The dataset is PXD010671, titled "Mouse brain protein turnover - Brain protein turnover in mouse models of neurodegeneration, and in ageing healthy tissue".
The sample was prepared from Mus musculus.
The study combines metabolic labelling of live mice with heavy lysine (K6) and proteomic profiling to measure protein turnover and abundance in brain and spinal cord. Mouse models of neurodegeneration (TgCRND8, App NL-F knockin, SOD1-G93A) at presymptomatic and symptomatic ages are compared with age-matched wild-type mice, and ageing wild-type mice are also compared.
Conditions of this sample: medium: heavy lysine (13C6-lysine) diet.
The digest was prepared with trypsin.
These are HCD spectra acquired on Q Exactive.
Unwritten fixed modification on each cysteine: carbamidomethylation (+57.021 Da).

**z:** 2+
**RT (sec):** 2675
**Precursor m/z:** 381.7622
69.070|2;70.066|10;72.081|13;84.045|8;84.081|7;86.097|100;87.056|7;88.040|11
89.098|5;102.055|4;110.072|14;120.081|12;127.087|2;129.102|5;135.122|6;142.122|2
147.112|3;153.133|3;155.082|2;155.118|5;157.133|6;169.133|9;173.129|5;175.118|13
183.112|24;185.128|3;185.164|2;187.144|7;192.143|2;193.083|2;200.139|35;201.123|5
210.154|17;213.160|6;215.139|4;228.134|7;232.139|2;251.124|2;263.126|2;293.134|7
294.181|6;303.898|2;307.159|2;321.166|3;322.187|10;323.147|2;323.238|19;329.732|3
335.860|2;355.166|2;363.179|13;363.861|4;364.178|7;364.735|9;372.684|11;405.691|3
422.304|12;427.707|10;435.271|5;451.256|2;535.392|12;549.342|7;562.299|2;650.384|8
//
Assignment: NLLVLGK(+6)
Est. probability: 99%
Modifications: a heavy SILAC label on K7
Molecular formula: C29[13C]6H65N9O9
Error: -1.1 ppm
Cleavages seen: 5 of 6
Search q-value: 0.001
Protein: Tyrosine-protein kinase Mer (Mertk, Q60805)
Neutral mass: 761.510 Da
Residues whose order the peaks leave open: N1-L2
What each peak is: [(86.097, "imm L/I"), (200.139, "a2+"), (323.238, "y3+"), (210.154, "y2+"), (72.081, "imm V"), (422.304, "y4+"), (535.392, "y5+"), (228.134, "b2+"), (87.056, "a1+"), (135.122, "y1-H2O+"), (213.160, "LV internal"), (153.133, "y1+"), (192.143, "y2-H2O+"), (185.164, "LV-CO internal")]